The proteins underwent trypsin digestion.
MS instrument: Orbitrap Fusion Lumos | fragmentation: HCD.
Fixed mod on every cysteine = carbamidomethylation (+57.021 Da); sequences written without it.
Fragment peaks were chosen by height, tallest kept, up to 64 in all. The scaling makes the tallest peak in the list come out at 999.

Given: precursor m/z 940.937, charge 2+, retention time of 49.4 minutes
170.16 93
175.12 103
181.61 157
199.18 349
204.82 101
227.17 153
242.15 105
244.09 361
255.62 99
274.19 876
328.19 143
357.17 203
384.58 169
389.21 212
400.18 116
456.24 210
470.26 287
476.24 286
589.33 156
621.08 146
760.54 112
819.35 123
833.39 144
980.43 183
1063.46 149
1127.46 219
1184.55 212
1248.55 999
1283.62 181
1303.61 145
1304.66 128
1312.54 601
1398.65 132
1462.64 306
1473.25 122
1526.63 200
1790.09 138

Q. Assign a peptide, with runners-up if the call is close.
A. ILQDVGQM[+15.9949]M[+15.9949]DELSDVR (99%)

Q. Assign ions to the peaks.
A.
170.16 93 ?
175.12 103 y1
181.61 157 ?
199.18 349 a2
204.82 101 ?
227.17 153 b2
242.15 105 internal LQ
244.09 361 internal QD
255.62 99 ?
274.19 876 y2
328.19 143 ?
357.17 203 internal LQD
384.58 169 ?
389.21 212 y3
400.18 116 internal QDVG
456.24 210 internal LQDV
470.26 287 b4
476.24 286 y4
589.33 156 y5
621.08 146 ?
760.54 112 ?
819.35 123 y14-NH3²⁺
833.39 144 y7
980.43 183 y8
1063.46 149 y9-CH4SO
1127.46 219 y9
1184.55 212 ?
1248.55 999 y11-CH4SO
1283.62 181 ?
1303.61 145 ?
1304.66 128 ?
1312.54 601 y11
1398.65 132 ?
1462.64 306 y13-CH4SO
1473.25 122 ?
1526.63 200 y13
1790.09 138 ?

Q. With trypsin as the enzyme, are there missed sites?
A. Zero.

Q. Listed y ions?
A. y1, y2, y3, y4, y5, y7, y8, y9, y11 and y13.